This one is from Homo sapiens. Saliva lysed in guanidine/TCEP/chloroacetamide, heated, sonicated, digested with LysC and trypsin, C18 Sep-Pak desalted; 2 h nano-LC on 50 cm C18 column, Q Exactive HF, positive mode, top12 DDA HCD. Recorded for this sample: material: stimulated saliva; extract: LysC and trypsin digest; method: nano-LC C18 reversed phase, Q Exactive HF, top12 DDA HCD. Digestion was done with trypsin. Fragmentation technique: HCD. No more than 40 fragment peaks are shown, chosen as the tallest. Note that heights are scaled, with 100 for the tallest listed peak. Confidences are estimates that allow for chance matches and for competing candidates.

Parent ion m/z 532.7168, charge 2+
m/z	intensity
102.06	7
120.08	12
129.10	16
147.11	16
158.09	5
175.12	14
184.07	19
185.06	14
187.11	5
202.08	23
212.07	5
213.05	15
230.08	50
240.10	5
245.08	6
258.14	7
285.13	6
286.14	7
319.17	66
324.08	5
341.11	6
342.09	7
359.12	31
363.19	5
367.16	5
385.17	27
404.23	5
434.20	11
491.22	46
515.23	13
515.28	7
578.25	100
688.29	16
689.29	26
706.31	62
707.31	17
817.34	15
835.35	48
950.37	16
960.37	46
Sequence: NDEQSGDGSR
P(correct): 99%
PTMs: none
Calculated mass: 1063.4166 Da
Explained intensity: 69%
Cleavages seen: 7 of 9
From protein: Filaggrin (FLG, P20930)
Order not shown by the fragments: N1-D2, G8-S9
Peak labels: 102.06 imm E; 158.09 y1-NH3; 175.12 y1; 202.08 a2; 212.07 b2-H2O; 213.05 b2-NH3; 230.08 b2; 245.08 DE internal; 319.17 y3; 341.11 b3-H2O; 342.09 b3-NH3; 359.12 b3; 434.20 y4; 491.22 y5; 578.25 y6; 688.29 y7-H2O; 689.29 y7-NH3; 706.31 y7; 817.34 y8-H2O; 835.35 y8